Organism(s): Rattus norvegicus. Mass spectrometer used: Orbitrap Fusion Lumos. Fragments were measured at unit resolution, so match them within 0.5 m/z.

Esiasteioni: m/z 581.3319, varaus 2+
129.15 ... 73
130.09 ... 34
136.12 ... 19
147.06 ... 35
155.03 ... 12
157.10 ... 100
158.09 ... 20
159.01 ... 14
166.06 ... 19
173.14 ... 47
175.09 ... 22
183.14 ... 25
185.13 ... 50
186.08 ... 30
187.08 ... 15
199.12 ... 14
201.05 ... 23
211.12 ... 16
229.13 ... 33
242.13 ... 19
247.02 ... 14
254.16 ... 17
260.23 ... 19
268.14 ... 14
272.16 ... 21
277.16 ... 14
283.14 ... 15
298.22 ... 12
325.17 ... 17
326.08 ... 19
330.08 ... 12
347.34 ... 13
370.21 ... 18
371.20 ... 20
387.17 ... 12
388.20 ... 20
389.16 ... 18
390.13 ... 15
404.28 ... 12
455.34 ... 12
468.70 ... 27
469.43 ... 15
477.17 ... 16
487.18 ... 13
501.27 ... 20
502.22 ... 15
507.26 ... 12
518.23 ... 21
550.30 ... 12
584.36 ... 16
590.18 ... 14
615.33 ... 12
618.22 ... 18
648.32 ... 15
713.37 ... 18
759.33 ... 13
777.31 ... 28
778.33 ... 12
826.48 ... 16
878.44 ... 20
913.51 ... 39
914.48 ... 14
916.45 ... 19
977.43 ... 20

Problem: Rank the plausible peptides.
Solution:
- ALSLEM(+15.99)IQLK | 99%

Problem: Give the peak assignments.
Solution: 147.06 = y1 +K; 260.23 = y2 +L; 388.20 = y3 +Q; 501.27 = y4 +I; 648.32 = y5 +M(+15.99); 777.31 = y6 +E; 977.43 = y8 +SL; 185.13 = b2 +AL; 272.16 = b3 +S; 129.15 = y1-H2O; 242.13 = y2-H2O; 370.21 = y3-H2O; 371.20 = y3-NH3; 759.33 = y6-H2O; 254.16 = b3-H2O; 157.10 = a2; 778.33 = y6 13C